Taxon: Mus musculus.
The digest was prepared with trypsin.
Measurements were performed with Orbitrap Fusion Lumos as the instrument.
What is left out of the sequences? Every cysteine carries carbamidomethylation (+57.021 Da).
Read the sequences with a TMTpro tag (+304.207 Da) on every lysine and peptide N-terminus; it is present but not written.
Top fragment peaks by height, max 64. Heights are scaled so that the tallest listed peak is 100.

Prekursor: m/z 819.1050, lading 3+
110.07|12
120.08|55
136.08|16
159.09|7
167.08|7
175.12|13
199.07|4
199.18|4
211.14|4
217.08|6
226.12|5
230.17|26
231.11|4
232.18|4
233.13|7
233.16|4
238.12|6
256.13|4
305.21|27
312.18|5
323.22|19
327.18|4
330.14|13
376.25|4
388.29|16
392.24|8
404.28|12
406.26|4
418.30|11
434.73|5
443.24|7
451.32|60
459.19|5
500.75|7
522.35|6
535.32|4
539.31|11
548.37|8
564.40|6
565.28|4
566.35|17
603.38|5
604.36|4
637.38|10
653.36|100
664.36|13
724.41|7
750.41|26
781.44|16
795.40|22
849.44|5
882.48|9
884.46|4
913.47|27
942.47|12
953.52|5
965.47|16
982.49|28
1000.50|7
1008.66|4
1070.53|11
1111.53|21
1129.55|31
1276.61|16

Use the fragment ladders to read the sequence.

The precursor m/z of 819.1050 at charge 3+ translates to a neutral mass of 2454.293 Da.

We read the y series from the C-terminus, starting from water plus a proton (19.018):
y1 451.32: +432.30 = K(+304.21)
y2 566.35: +115.03 = D
y3 637.38: +71.03 = A
y4 724.41: +87.03 = S
y5 781.44: +57.03 = G
y6 882.48: +101.04 = T
y7 953.52: +71.04 = A
Gap from the last y ion to MH+: 1501.78 = a gap, not read here

Here is the b series, read from the N-terminus and starting from a proton (1.007):
b1 392.24: +391.23 = S with the terminal +304.21
b2 539.31: +147.07 = F
b3 653.36: +114.05 = N
b4 750.41: +97.05 = P
b5 913.47: +163.06 = Y
b6 1000.50: +87.03 = S
b7 1129.55: +129.05 = E
b8 1276.61: +147.06 = F

b 1276.61 plus y 953.52 differs from the neutral mass plus two protons by 226.18 = tentatively L/I + L/I

Result: SFNPYSEF[gap 226.18]ATGSADK, incomplete where a mass is shown.

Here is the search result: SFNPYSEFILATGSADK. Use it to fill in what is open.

IL weighs 226.168, for the gap of 226.18.
The peptide's calculated mass is 2454.293 Da.

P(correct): 99%
Interpreted peaks: 451.32 -> y_1, 566.35 -> y_2, 637.38 -> y_3, 724.41 -> y_4, 781.44 -> y_5, 882.48 -> y_6, 953.52 -> y_7, 392.24 -> b_1, 539.31 -> b_2, 653.36 -> b_3, 750.41 -> b_4, 913.47 -> b_5, 1000.50 -> b_6, 1129.55 -> b_7, 1276.61 -> b_8, 982.49 -> b_6-H2O, 1111.53 -> b_7-H2O, 199.07 -> int SE-H2O, 217.08 -> int SE, 120.08 -> Imm-F, 136.08 -> Imm-Y, 305.21 -> tag ion